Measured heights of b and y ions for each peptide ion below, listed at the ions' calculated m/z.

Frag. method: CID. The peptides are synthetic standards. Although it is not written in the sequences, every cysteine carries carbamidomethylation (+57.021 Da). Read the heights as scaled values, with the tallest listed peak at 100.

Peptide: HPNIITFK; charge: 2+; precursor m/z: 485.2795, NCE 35
* 235.119 <48> = b2
* 416.750 <2> = y7++
* 462.246 <2> = b4
* 508.313 <8> = y4
* 575.330 <6> = b5
* 621.397 <19> = y5
* 676.378 <10> = b6
* 735.440 <48> = y6
* 823.446 <17> = b7
* 832.493 <100> = y7

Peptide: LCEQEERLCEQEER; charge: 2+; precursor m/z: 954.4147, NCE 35
* 274.122 <6> = b2
* 304.162 <39> = y2
* 403.165 <7> = b3
* 433.204 <4> = y3
* 482.214 <1> = y7++
* 529.750 <1> = b8++
* 531.223 <4> = b4
* 560.264 <35> = y8++
* 561.263 <65> = y4
* 609.766 <1> = b9++
* 624.786 <29> = y9++
* 660.266 <8> = b5
* 674.287 <3> = b10++
* 689.307 <6> = y10++
* 690.305 <18> = y5
* 738.316 <3> = b11++
* 753.336 <54> = y11++
* 789.308 <17> = b6
* 817.857 <11> = y12++
* 850.336 <39> = y6
* 867.359 <1> = b13++
* 897.873 <7> = y13++
* 945.409 <100> = b7
* 963.420 <36> = y7
* 1058.494 <19> = b8
* 1119.521 <12> = y8
* 1218.524 <14> = b9
* 1248.564 <6> = y9
* 1347.567 <62> = b10
* 1475.625 <14> = b11
* 1604.668 <81> = b12
* 1733.711 <38> = b13

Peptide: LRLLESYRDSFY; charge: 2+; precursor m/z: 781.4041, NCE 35
* 270.192 <4> = b2
* 329.150 <2> = y2
* 383.277 <3> = b3
* 438.253 <1> = b7++
* 469.206 <2> = y7++
* 496.361 <6> = b4
* 516.303 <12> = b8++
* 573.817 <100> = b9++
* 617.333 <10> = b10++
* 625.403 <32> = b5
* 646.812 <4> = y10++
* 687.310 <9> = y5
* 690.867 <18> = b11++
* 712.435 <5> = b6
* 724.862 <7> = y11++
* 850.373 <5> = y6
* 875.499 <5> = b7
* 937.405 <38> = y7
* 1066.448 <12> = y8
* 1179.532 <12> = y9
* 1292.616 <20> = y10

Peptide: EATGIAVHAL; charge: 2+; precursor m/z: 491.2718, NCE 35
* 201.087 <2> = b2
* 203.139 <2> = y2
* 302.135 <1> = b3
* 340.198 <13> = y3
* 340.708 <10> = y7++
* 391.232 <9> = y8++
* 425.725 <100> = b9++
* 426.751 <6> = y9++
* 439.266 <14> = y4
* 472.240 <8> = b5
* 510.303 <93> = y5
* 543.277 <3> = b6
* 623.388 <3> = y6
* 642.346 <2> = b7
* 680.409 <6> = y7
* 779.405 <1> = b8
* 781.457 <6> = y8
* 850.442 <10> = b9

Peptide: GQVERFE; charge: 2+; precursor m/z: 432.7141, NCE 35
* 148.060 <5> = y1
* 186.087 <57> = b2
* 285.156 <25> = b3
* 295.129 <8> = y2
* 340.174 <3> = y5++
* 359.188 <3> = b6++
* 404.203 <2> = y6++
* 414.198 <17> = b4
* 451.230 <11> = y3
* 570.299 <7> = b5
* 580.273 <64> = y4
* 679.341 <100> = y5
* 717.368 <12> = b6

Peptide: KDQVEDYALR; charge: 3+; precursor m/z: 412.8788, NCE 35
* 175.119 <10> = y1
* 180.124 <3> = y3++
* 236.132 <6> = b4++
* 244.129 <100> = b2
* 261.655 <21> = y4++
* 288.203 <51> = y2
* 300.653 <43> = b5++
* 319.169 <37> = y5++
* 358.167 <25> = b6++
* 359.240 <74> = y3
* 372.188 <16> = b3
* 383.690 <13> = y6++
* 433.224 <3> = y7++
* 439.698 <44> = b7++
* 471.256 <53> = b4
* 475.217 <35> = b8++
* 497.254 <4> = y8++
* 522.303 <71> = y4
* 531.759 <9> = b9++
* 554.767 <9> = y9++
* 600.299 <25> = b5
* 637.330 <60> = y5
* 715.326 <29> = b6
* 766.373 <3> = y6
* 878.389 <3> = b7